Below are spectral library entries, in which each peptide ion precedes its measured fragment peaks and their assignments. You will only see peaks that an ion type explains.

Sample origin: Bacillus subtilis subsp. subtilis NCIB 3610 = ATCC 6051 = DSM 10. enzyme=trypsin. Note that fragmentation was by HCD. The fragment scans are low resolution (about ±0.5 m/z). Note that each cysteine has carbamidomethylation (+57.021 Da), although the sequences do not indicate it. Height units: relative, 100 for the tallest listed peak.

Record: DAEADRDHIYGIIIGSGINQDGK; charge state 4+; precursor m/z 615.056
204.2 [37.9%] = y2
288.0 [81.8%] = a3
359.2 [37.7%] = a4
387.2 [58.7%] = b4
484.2 [17.8%] = b5-H2O
502.2 [26.4%] = b5
561.4 [23.0%] = y5
622.5 [49.2%] = b11^2+
630.2 [100.0%] = a6
679.0 [51.8%] = b12^2+
735.5 [27.8%] = b13^2+
791.9 [51.1%] = b14^2+
Confidence in the match: very high, 99%

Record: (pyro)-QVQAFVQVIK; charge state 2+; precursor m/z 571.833
211.2 [21.5%] = b2
260.2 [45.4%] = y2
339.2 [100.0%] = b3
342.1 [43.1%] = y3-NH3
359.2 [30.1%] = y3
410.1 [51.8%] = b4
487.2 [55.5%] = y4
557.1 [20.1%] = b5
586.3 [50.9%] = y5
733.4 [45.0%] = y6
734.3 [15.8%] = y6 M+1
756.3 [14.7%] = a7
804.4 [41.1%] = y7
Confidence in the match: very high, 99%

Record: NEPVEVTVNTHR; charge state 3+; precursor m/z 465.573
207.1 [15.1%] = y3^2+
216.1 [85.3%] = a2
244.1 [34.6%] = b2
312.1 [21.0%] = y2
364.3 [18.2%] = y6^2+
413.2 [36.0%] = y3
478.4 [24.2%] = y8^2+
510.2 [21.7%] = y4-NH3
527.3 [100.0%] = y4
528.2 [28.2%] = y4 M+1
576.5 [37.6%] = y10^2+
626.3 [51.2%] = y5
727.3 [87.2%] = y6
728.3 [30.3%] = y6 M+1
826.3 [44.9%] = y7
827.3 [18.8%] = y7 M+1
955.4 [62.6%] = y8
956.3 [33.1%] = y8 M+1
1054.6 [19.2%] = y9
Confidence in the match: very high, 99%

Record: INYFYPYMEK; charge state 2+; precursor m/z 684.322
211.1 [27.3%] = b2-NH3
228.2 [100.0%] = b2
276.2 [20.3%] = y2
391.1 [24.0%] = b3
407.2 [29.1%] = y3
510.3 [9.7%] = a4
521.1 [18.4%] = b4-NH3
570.2 [13.5%] = y4
667.2 [84.8%] = y5
830.3 [35.8%] = y6
Confidence in the match: very high, 99%

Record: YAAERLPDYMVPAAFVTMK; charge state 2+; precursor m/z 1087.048
278.1 [63.0%] = y2
379.1 [94.1%] = y3
478.3 [48.7%] = y4
591.2 [24.5%] = b5
625.2 [40.3%] = y5
696.4 [19.7%] = y6
704.4 [35.6%] = b6
864.3 [100.0%] = y8
865.4 [57.9%] = y8 M+1
916.3 [44.2%] = b8
1079.3 [49.1%] = b9
Confidence in the match: very high, 99%